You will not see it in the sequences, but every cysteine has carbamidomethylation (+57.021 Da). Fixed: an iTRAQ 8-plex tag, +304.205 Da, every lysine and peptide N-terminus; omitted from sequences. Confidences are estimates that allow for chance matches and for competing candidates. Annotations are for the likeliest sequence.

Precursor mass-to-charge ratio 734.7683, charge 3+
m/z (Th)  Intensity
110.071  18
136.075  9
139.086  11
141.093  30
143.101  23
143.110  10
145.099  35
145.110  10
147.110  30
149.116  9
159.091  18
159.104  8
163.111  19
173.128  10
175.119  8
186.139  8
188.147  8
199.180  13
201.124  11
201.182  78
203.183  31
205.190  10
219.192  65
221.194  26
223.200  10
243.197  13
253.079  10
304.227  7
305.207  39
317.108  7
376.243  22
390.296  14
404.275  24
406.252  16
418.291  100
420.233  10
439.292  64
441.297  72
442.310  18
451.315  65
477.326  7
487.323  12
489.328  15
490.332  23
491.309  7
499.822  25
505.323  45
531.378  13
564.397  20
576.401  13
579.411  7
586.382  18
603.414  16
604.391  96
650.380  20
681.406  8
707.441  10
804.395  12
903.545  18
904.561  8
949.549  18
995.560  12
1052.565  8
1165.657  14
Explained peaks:
* 159.091 = imm. W
* 390.296 = a1
* 418.291 = b1
* 442.310 = y2^2
* 451.315 = y1
* 491.309 = y3-NH3^2
* 499.822 = y3^2
* 531.378 = b2
* 650.380 = y5^2
* 903.545 = b6
Leading candidate: LLSGLDWDDKK
Reliability: 0.99
Modifications: only the fixed ones | Chemical formula: C79[13C]21H164N23[15N]3O28 | Explained intensity: 21% | Cleavages seen: 6 of 10 | Source protein: Beta-1,3-glucan-binding protein (P81182) | Protein positions: 922-932 | Species: Penaeus vannamei | Neutral mass: 2201.283 Da

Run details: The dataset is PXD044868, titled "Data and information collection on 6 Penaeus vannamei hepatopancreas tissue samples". Source species: Penaeus vannamei. Protease used: trypsin. Spectrometer: Q Exactive HF.